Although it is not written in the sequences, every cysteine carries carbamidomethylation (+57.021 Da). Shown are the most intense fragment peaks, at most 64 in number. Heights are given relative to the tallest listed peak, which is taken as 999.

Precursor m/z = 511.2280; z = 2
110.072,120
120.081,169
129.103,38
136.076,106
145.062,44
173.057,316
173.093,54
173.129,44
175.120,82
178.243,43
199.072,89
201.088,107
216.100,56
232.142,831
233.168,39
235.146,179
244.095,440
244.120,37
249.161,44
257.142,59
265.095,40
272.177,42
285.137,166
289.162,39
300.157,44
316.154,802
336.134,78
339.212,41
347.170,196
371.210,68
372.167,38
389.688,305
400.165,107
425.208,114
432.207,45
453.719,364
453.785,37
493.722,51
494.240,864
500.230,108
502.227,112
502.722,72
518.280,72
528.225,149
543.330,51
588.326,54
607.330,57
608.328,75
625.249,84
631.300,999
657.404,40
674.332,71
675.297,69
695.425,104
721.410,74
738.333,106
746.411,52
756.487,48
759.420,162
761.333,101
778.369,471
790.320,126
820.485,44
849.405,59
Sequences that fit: {"DGAFHFDGR": 0.99}
Formula: C45H60N14O14; Calculated monoisotopic mass: 1020.4413 Da; Precursor error: +0.1 ppm; Matched intensity: 75%; Backbone bonds with an ion: 8 of 8; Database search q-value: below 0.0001; Stretches of unproven order: none
Labelled peaks: 110.072: H immonium | 120.081: F immonium | 145.062: a2 | 173.057: b2 | 175.120: y1 | 216.100: a3 | 232.142: y2 | 244.095: b3 | 257.142: int. FH-CO | 285.137: int. FH | 316.154: y5 2+ | 347.170: y3 | 389.688: y6 2+ | 400.165: int. HFD | 425.208: y7 2+ | 432.207: int. FHF | 453.719: y8 2+ | 494.240: y4 | 500.230: a5 | 502.227: parent-H2O 2+ | 502.722: parent-NH3 2+ | 528.225: b5 | 631.300: y5 | 675.297: b6 | 778.369: y6 | 790.320: b7 | 849.405: y7

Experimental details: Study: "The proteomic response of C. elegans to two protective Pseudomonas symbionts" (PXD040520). Species of origin: Caenorhabditis elegans. Sample details: material: whole body; genotype: wild type; treatment: Pseudomonas lurida MYb11; time: 12 h post L4 (young adult); medium: peptone-free medium plates. Peptides were generated by digestion with trypsin. Data were collected with HCD fragmentation on Orbitrap Fusion Lumos.